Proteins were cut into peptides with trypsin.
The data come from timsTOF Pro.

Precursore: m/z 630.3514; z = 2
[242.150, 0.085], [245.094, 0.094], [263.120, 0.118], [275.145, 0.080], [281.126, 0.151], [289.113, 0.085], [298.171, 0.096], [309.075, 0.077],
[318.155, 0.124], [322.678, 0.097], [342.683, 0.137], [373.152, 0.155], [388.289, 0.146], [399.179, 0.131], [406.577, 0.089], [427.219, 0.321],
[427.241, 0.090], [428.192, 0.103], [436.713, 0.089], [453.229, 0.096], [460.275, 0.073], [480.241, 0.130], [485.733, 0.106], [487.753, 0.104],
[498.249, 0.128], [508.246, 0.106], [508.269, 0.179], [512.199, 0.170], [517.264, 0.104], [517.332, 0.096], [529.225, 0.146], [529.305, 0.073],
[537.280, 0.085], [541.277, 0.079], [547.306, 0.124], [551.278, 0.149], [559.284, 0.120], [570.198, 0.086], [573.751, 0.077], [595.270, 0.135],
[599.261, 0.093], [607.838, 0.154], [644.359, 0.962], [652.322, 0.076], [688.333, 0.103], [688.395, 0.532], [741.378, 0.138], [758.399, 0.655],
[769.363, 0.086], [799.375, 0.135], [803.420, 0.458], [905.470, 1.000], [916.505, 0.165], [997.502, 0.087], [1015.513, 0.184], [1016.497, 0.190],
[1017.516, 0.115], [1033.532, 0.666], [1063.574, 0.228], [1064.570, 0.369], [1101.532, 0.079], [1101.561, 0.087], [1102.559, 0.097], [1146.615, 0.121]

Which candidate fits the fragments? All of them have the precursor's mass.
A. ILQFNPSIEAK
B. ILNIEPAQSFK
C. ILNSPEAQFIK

Choice A, ILQFNPSIEAK. Series b and y, matched ions: 9 for A, 3 for B and 3 for C.

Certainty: 99%
Explained peaks: 242.15 -> internal LQ | 322.68 -> y6++ | 427.22 -> internal PSIE | 460.28 -> y4 | 508.27 -> y9-H2O++ | 517.26 -> y9++ | 529.31 -> y5-H2O | 547.31 -> y5 | 644.36 -> y6 | 741.38 -> y7-NH3 | 758.40 -> y7 | 905.47 -> y8 | 1015.51 -> y9-H2O | 1016.50 -> y9-NH3 | 1033.53 -> y9 | 1146.62 -> y10